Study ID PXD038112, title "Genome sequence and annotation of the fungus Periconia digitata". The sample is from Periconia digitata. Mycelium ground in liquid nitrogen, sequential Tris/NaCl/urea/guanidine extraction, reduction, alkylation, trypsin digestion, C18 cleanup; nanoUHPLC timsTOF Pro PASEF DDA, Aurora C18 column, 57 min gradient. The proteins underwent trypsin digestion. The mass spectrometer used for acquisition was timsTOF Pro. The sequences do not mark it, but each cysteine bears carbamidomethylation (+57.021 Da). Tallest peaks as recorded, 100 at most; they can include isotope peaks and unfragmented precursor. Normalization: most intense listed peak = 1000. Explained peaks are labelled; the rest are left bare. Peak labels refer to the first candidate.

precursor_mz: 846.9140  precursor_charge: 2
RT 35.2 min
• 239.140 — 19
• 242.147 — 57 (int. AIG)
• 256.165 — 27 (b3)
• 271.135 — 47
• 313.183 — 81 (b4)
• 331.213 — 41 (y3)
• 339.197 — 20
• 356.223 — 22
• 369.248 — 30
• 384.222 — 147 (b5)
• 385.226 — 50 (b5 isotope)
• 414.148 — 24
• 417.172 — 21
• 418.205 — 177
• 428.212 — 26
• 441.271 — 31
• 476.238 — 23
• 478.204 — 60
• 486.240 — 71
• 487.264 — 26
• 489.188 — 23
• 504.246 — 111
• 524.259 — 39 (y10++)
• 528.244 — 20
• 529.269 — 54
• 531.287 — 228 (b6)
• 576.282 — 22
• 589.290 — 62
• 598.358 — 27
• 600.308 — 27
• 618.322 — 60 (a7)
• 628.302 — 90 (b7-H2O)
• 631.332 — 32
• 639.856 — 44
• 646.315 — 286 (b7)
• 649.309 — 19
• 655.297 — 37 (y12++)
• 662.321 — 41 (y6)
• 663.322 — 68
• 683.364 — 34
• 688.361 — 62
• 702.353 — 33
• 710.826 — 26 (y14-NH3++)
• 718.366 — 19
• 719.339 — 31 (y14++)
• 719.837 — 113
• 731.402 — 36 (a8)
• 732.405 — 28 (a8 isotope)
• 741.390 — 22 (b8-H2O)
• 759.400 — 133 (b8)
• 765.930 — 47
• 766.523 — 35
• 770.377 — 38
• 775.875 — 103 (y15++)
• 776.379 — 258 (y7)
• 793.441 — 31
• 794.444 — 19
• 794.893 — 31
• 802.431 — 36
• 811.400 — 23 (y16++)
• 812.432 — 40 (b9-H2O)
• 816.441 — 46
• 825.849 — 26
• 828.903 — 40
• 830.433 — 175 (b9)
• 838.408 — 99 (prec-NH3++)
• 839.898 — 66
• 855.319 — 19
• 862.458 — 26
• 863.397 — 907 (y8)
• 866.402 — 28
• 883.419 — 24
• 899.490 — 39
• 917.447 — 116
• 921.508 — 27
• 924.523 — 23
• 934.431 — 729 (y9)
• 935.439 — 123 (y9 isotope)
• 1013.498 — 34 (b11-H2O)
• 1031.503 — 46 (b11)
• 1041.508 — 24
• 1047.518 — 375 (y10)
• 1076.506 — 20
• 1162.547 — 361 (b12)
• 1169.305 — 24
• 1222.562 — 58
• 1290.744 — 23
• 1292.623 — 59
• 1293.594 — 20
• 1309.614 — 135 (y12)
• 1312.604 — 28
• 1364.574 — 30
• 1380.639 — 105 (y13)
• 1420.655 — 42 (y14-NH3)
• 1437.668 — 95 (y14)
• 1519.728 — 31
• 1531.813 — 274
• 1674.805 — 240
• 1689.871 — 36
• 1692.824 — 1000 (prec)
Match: AAIGAFDLASNMAEGVR
Match confidence: 99%
Mods: none | Precursor error: -9.8 ppm | Intensity explained: 67% | Backbone bonds with an ion: 13 of 16 | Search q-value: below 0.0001 | Source protein: Vacuolar protein sorting-associated protein (PDIGIT_LOCUS3501, A0A9W4U7I2) | Residues: 3029-3045 | Taxon: Periconia digitata | Order not shown by the fragments: A13-E14, G15-R17